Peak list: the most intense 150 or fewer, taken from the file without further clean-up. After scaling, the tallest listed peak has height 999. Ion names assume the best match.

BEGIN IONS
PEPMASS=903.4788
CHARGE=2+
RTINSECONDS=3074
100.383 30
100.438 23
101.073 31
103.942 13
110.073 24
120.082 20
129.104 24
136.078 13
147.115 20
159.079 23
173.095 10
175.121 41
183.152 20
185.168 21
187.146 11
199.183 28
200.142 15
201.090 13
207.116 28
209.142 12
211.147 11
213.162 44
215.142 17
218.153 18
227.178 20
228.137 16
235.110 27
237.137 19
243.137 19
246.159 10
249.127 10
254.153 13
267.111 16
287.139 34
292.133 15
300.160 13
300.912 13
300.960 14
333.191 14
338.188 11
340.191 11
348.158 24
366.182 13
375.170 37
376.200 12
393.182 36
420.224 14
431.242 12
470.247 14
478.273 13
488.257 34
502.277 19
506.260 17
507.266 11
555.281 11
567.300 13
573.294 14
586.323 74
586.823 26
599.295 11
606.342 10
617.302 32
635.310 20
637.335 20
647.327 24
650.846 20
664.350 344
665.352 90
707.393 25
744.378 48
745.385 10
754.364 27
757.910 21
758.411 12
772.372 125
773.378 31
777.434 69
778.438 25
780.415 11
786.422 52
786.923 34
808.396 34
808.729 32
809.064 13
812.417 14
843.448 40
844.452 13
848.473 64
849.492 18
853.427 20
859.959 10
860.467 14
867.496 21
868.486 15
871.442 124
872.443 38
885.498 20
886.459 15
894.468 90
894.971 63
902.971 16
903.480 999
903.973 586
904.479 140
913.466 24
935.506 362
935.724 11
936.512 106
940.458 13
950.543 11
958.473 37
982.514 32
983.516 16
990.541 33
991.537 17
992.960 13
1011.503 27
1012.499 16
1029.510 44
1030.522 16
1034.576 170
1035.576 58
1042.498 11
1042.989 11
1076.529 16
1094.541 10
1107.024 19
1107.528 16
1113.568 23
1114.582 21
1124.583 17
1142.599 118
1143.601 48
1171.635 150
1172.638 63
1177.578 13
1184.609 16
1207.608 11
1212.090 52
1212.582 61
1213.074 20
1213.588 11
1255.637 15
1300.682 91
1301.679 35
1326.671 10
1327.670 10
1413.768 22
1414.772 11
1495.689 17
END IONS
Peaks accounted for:
mz,ion
110.073,immonium H
120.082,immonium F
159.079,int. GT
175.121,y1
183.152,int. IP-CO
187.146,int. TL-CO
207.116,a2
209.142,int. HV-CO
211.147,int. IP
215.142,int. TL
235.110,b2
237.137,int. HV
243.137,int. LE
246.159,y2
267.111,int. EH
292.133,b3
333.191,y3
366.182,int. EHV
375.170,b4-H2O
393.182,b4
420.224,y4
488.257,b5-H2O
567.300,y5
586.323,y11²⁺
586.823,y11²⁺ iso1
617.302,b6-H2O
635.310,b6
647.327,y6-NH3
650.846,y12²⁺
664.350,y6
665.352,y6 iso1
707.393,y13²⁺
744.378,a7
745.385,a7 iso1
754.364,b7-H2O
757.910,y14²⁺
758.411,y14²⁺ iso1
772.372,b7
773.378,b7 iso1
777.434,y7
778.438,y7 iso1
786.422,y15²⁺
786.923,y15²⁺ iso1
843.448,a8
844.452,a8 iso1
848.473,y8
853.427,b8-H2O
859.959,y16²⁺
860.467,y16²⁺ iso1
871.442,b8
872.443,b8 iso1
894.468,parent-H2O²⁺
894.971,parent-H2O²⁺ iso1
935.506,y9
936.512,y9 iso1
940.458,b9-H2O
958.473,b9
1011.503,b10-H2O
1012.499,b10-H2O iso1
1029.510,b10
1030.522,b10 iso1
1034.576,y10
1035.576,y10 iso1
1124.583,b11-H2O
1142.599,b11
1143.601,b11 iso1
1171.635,y11
1172.638,y11 iso1
1300.682,y12
1301.679,y12 iso1
1413.768,y13
1414.772,y13 iso1
Candidate: SFGTLEHVSAIPFSSAR
Certainty: 99%
Could also be: none found
Mods: none
Chemical formula: C81H124N22O25
Calculated mass: 1804.9108 Da
Mass error: +17.8 ppm
Explained intensity: 53%
Protein: P-type Ca(2+) transporter (RAK27_13130, A0AAW9K151)
Precursor neutral mass: 1804.943 Da
Stretches of unproven order: none

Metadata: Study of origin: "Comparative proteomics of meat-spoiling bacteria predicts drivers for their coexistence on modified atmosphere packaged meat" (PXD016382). Experimental condition: material: bacterial cells; medium: meat simulation medium; time: exponential growth phase. Digestion enzyme: trypsin. Acquisition: HCD on Q Exactive HF-X.